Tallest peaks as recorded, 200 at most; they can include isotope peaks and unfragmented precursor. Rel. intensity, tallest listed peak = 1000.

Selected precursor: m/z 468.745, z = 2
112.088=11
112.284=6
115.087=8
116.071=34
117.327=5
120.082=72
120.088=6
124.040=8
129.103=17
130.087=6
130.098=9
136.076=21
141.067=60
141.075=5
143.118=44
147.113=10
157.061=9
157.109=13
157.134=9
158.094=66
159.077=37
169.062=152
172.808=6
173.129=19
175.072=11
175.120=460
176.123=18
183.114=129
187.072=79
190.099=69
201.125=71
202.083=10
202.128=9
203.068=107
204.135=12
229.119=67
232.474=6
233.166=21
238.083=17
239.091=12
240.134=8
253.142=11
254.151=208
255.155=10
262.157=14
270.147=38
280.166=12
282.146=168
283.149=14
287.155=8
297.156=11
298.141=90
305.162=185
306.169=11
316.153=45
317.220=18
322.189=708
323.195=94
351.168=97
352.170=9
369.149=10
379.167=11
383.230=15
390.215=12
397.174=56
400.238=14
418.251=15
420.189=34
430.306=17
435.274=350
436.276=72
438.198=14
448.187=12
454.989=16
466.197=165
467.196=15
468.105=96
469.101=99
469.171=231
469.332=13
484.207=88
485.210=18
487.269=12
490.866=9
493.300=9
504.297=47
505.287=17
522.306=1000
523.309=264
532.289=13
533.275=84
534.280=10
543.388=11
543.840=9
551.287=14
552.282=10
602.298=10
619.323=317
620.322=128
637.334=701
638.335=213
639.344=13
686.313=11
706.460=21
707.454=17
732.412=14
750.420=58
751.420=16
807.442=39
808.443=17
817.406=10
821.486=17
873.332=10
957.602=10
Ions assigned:
y(1): 175.120
y(2): 322.189
y(3): 435.274
y(4): 522.306
y(5): 637.334
y(6): 750.420
y(7): 807.442
b(2): 187.072
y(1)-H2O: 157.109
y(1)-NH3: 158.094
y(2)-NH3: 305.162
y(3)-NH3: 418.251
y(4)-H2O: 504.297
y(4)-NH3²⁺: 253.142
y(5)-H2O: 619.323
y(6)-H2O: 732.412
b(2)-H2O: 169.062
b(3)-H2O: 282.146
b(4)-H2O: 397.174
b(5)-H2O: 484.207
a(2): 159.077
internal SL-CO: 173.129
internal DS-CO: 175.072
internal SL-H2O: 183.114
internal SL: 201.125
internal DS: 203.068
internal LD: 229.119
internal LDS-H2O: 298.141
internal LDS: 316.153
imm. R-NH3: 112.088
imm. F: 120.082
y(1) 13C: 176.123
internal SL 13C: 202.128
b(3)-H2O 13C: 283.149
y(2)-NH3 13C: 306.169
y(2) 13C: 323.195
y(3) 13C: 436.276
b(5)-H2O 13C: 485.210
y(4) 13C: 523.309
y(5)-H2O 13C: 620.322
y(5) 13C: 638.335
y(5) 13C2: 639.344
y(6) 13C: 751.420
y(7) 13C: 808.443
Rank 1: Q[Deamidated]GLDSLFR - 0.99
Elemental formula: C41H65N11O14 | Explained intensity: 76% | Backbone bonds with an ion: 7 of 7 | From protein: Sciellin (SCEL, O95171) | Protein positions: 268-275 | Protein's organism: Homo sapiens | Measured neutral mass: 935.475 Da

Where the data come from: The sample was taken from Homo sapiens. Dissociation method: HCD.